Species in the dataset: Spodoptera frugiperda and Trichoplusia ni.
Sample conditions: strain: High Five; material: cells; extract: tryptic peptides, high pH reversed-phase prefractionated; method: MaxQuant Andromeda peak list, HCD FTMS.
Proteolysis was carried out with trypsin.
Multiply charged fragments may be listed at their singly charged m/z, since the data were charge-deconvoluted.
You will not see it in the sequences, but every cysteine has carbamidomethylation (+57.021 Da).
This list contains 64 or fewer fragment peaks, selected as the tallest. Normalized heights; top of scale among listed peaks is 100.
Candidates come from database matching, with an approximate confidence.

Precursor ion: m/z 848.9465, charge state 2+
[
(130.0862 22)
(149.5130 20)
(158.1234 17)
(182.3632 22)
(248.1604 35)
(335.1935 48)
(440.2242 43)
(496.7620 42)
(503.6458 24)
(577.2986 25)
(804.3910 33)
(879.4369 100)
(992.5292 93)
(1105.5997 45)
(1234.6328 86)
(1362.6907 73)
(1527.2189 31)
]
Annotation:
y2 +TK: 248.16
y3 +S: 335.19
b7: 879.44
b7²⁺: 440.22
b8 +I: 992.53
b8²⁺: 496.76
b9 +I: 1105.60
b10 +E: 1234.63
b11 +Q: 1362.69
y1-NH3: 130.09
Peptide matches: {"RLHEDVEIIEQSTK": 0.90}
Calculated monoisotopic mass: 1695.8792 Da | Precursor error: -0.4 ppm | Explained intensity: 77% | Bond coverage: 6 of 13 | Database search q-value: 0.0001 | Organism: Trichoplusia ni | Residues the ladder does not order: R1-E7, T13-K14